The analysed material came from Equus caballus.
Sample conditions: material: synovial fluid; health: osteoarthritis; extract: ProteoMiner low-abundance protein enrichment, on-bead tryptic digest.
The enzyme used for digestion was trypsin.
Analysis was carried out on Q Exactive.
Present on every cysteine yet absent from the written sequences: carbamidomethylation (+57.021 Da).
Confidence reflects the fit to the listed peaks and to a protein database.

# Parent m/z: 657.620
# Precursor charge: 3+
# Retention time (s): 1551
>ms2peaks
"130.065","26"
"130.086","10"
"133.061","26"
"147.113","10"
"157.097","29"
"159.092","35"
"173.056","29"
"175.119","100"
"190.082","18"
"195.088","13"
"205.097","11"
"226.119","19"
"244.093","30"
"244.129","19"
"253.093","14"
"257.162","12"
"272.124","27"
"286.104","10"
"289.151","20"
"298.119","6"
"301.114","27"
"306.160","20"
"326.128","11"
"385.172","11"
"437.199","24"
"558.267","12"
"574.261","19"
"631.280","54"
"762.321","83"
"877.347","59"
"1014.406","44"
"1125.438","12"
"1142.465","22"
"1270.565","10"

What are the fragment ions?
{"y1": 175.119, "y2": 306.160, "y3": 437.199, "y4": 574.261, "y5": 631.280, "y6": 762.321, "y7": 877.347, "y8": 1014.406, "y9": 1142.465, "y10": 1270.565, "b2": 157.097, "b3": 272.124, "y9-NH3": 1125.438, "a3": 244.129, "int GD": 173.056, "int GH": 195.088, "int DQ": 244.093, "int HD": 253.093, "int KQ": 257.162, "int GDQ": 301.114, "int MGH": 326.128, "int QWDK": 558.267, "immonium W": 159.092}

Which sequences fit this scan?
VGDQWDKQHDMGHMMR [99%]

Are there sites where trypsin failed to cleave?
1, on the C-terminal side of K7.